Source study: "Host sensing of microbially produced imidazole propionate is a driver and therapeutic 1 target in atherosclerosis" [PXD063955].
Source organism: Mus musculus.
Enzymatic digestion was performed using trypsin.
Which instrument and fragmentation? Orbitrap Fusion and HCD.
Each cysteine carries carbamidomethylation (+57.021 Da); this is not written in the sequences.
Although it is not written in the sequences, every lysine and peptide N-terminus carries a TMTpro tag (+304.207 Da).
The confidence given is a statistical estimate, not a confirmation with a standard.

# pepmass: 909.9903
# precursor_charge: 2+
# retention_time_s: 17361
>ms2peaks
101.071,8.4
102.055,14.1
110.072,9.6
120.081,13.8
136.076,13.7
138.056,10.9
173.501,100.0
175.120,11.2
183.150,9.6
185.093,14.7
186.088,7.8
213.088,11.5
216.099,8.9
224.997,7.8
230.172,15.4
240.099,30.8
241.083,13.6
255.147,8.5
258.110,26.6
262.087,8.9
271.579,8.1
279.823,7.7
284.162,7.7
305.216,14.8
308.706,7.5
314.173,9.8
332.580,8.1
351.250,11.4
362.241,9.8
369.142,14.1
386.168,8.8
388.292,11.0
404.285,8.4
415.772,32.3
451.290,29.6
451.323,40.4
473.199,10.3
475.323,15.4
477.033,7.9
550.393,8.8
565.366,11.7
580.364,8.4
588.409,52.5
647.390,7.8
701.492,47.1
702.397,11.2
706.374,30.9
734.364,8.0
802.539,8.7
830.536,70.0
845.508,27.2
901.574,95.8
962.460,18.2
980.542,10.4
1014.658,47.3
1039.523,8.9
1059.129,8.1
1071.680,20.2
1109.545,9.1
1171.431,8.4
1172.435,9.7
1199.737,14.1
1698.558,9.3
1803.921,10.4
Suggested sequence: GLLLEALGQEQEAGS (confidence 0.99)
PTMs: only the fixed ones | Mass error: -1.9 ppm | Intensity explained: 44% | Bond coverage: 9 of 14 | Neutral mass: 1817.966 Da | Termini: one end was not made by the enzyme
Peak annotations: 101.071 (Q immonium); 102.055 (E immonium); 216.099 (y3-H2O); 240.099 (int. EAG-H2O); 258.110 (int. EAG); 305.216 (cleaved tag); 314.173 (int. LEA); 362.241 (b1); 386.168 (int. QEQ); 473.199 (y5-H2O); 475.323 (b2); 588.409 (b3); 701.492 (b4); 802.539 (a5); 830.536 (b5); 901.574 (b6); 1014.658 (b7); 1071.680 (b8); 1199.737 (b9)